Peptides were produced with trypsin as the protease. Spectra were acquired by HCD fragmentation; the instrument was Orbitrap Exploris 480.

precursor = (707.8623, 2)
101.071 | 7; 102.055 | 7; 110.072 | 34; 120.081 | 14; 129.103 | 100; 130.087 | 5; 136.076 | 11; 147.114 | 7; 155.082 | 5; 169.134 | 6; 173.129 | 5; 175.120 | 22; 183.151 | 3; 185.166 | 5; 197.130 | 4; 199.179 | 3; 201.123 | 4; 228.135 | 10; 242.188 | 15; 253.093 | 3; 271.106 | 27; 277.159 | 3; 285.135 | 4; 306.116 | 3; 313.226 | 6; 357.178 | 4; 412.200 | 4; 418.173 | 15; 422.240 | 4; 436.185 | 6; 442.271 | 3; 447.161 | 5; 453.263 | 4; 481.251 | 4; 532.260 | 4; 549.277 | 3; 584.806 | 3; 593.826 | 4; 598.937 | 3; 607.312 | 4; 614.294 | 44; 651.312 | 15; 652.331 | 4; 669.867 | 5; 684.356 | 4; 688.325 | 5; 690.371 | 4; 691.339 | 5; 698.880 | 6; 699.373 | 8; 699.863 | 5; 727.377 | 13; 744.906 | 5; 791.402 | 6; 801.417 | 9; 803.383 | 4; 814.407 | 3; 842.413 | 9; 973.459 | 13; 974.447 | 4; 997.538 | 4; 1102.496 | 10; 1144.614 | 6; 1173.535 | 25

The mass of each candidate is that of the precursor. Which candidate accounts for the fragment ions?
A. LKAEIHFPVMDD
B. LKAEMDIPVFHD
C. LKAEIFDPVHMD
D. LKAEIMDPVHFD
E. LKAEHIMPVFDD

It's B: LKAEMDIPVFHD. Series b and y, matched ions: 7 for A, 16 for B, 7 for C, 11 for D and 7 for E.

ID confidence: 0.99
Peak labels: y5 614.294, Imm-H 110.072, y2 271.106, y10 1173.535, b2 242.188, y3 418.173, y11++ 651.312, Imm-F 120.081, y6 727.377, y8 973.459, y9 1102.496, y7 842.413, b7 801.417, Imm-E 102.055, int PV-CO 169.134, b10 1144.614, b3 313.226, b6 688.325, int FH 285.135, b9 997.538, int PV 197.130, b4 442.271, y2-H2O 253.093